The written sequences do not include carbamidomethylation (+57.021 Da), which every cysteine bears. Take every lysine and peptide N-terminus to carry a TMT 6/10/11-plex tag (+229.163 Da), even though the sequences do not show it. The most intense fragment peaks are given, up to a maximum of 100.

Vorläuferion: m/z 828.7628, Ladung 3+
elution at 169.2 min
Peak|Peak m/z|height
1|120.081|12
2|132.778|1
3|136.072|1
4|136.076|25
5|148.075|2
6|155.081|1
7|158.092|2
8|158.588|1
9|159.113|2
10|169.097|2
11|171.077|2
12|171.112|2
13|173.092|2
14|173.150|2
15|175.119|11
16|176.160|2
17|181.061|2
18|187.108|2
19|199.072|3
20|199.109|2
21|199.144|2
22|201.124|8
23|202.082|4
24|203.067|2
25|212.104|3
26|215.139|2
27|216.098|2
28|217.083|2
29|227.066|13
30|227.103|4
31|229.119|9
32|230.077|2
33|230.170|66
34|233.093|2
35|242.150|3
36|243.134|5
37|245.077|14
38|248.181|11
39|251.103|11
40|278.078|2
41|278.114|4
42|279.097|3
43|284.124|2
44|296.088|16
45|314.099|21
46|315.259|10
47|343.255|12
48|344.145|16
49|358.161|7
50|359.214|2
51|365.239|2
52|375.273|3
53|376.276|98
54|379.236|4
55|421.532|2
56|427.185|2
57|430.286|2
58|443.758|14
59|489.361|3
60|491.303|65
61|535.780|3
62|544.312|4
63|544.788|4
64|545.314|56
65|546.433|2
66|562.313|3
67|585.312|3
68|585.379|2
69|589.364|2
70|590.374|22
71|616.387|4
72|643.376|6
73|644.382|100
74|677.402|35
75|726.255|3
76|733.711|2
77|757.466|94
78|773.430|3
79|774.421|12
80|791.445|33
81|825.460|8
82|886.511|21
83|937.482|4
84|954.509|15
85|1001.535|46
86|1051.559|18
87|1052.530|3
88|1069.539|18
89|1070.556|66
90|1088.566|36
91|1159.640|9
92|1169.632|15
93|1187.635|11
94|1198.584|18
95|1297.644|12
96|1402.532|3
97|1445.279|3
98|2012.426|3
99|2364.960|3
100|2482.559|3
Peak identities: 136.076 (immonium Y); 159.113 (int SV-CO); 169.097 (int SV-H2O); 187.108 (int SV); 199.144 (int VV); 201.124 (int VE-CO); 202.082 (int NS); 203.067 (int SD); 215.139 (int IE-CO); 217.083 (int ED-CO); 227.066 (int ED-H2O); 229.119 (int VE); 230.170 (cleaved tag); 243.134 (int IE); 245.077 (int ED); 251.103 (int DY-CO); 278.114 (int YN); 279.097 (int DY); 315.259 (a1); 343.255 (b1); 344.145 (int VED); 358.161 (int IED); 376.276 (y1); 430.286 (b2); 491.303 (y2); 545.314 (b3); 590.374 (y3); 616.387 (a4); 644.382 (b4); 677.402 (y4); 757.466 (b5); 773.430 (y5-H2O); 774.421 (y5-NH3); 791.445 (y5); 886.511 (b6); 937.482 (y6-NH3); 954.509 (y6); 1001.535 (b7); 1069.539 (y7); 1070.556 (b8-H2O); 1088.566 (b8); 1159.640 (a9); 1169.632 (b9-H2O); 1187.635 (b9); 1198.584 (y8); 1297.644 (y9)
Candidate sequences:
#1 ISDVIEDSVVEDYNSVDK, probability 99%
Molecular formula: C102[13C]8H176N22[15N]2O40
Calculated monoisotopic mass: 2483.2685 Da
Precursor error: -0.8 ppm
Bond coverage: 17 of 17
Organism: Homo sapiens

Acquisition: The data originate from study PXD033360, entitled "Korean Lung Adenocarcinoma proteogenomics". The sample was obtained from Homo sapiens. The sample: material: lung tissue; clinical group: never-smoker lung adenocarcinoma without EGFR or ALK alteration; extract: tryptic peptides, high-pH reversed-phase fraction, global proteome; fraction: 15. Protein cleavage by trypsin. Data were collected with HCD fragmentation on Q Exactive.